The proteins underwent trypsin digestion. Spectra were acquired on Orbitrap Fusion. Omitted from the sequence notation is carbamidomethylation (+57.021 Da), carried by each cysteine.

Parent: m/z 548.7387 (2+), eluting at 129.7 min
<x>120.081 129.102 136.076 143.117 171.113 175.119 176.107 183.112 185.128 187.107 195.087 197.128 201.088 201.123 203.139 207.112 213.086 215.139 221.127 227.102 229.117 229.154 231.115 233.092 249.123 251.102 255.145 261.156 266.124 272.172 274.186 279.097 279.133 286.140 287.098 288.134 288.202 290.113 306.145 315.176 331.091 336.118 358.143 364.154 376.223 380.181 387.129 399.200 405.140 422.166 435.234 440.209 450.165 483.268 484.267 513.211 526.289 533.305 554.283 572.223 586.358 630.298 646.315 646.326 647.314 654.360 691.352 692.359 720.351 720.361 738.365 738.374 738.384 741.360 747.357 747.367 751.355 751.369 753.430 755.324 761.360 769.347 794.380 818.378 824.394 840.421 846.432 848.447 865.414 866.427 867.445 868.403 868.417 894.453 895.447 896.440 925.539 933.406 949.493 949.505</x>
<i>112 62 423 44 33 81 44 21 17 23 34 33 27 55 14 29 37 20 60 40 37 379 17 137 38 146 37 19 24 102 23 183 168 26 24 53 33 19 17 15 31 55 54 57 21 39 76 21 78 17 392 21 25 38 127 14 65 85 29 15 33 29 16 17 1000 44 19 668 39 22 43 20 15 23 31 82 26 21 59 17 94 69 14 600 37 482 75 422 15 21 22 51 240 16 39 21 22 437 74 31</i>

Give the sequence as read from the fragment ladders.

Precursor m/z 548.7387, charge 2+, neutral mass 1095.463 Da.

y series, read from the C-terminus, starting from water plus a proton (19.018):
y1 175.119: +156.101 = R
y2 272.172: +97.053 = P
y3 435.234: +163.062 = Y
y5 647.314: +212.080 = a gap that fits D + P (order open)
y6 761.360: +114.046 = N
y7 818.378: +57.018 = G
y8 933.406: +115.028 = D
The last y ion falls 163.06 short of MH+, which corresponds to Y

b series from the N-terminal end, starting value H+ (1.007):
b2 279.097: +278.090 = a gap that fits D + Y, or F + M, or M + M(+15.99) (order open)
b3 336.118: +57.021 = G
b4 450.165: +114.047 = N

So far the sequence reads YDGN(212.080 Da)YPR, with masses in place of the unread parts.

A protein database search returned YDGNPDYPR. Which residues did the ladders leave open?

212.080 Da is PD, whose residues add up to 212.080.
Calculated mass 1095.462 Da; observed 1095.463 Da.

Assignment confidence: 99%
Fragment annotation:
mz,ion
175.119,y1
272.172,y2
435.234,y3
647.314,y5
761.360,y6
818.378,y7
933.406,y8
279.097,b2
336.118,b3
450.165,b4
255.145,y2-NH3
251.102,a2
422.166,a4
213.086,internal PD
287.098,internal DGN
136.076,immonium Y